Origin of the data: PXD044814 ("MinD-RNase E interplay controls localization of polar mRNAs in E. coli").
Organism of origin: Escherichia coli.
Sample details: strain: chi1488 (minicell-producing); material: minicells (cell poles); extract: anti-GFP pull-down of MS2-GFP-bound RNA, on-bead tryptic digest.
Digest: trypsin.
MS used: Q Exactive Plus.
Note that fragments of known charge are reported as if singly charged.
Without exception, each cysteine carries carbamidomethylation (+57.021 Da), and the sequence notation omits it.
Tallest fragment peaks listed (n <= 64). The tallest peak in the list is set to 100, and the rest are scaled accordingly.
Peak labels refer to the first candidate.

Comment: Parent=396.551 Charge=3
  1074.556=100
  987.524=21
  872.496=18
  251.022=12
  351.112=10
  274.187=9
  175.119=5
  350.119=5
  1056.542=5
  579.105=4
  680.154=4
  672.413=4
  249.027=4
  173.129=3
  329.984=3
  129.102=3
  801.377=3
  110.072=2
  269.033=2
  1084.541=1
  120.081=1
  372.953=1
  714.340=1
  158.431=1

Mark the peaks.
y(9): 1074.556
y(8): 987.524
y(7): 872.496
y(2): 274.187
y(1): 175.119
y(9)-H2O: 1056.542
y(5): 672.413
a(2): 173.129

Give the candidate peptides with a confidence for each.
1. ISDAELREVR, near certain

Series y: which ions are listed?
y1, y2, y5, y7, y8 and y9.

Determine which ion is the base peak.
That peak, m/z 1074.556, is y(9): the last 9 residues (SDAELREVR), charge 1+.

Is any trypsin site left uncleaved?
1, after R7.

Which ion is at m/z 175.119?
The ion at m/z 175.119 is y(1), corresponding to the last residue (R), charge 1+.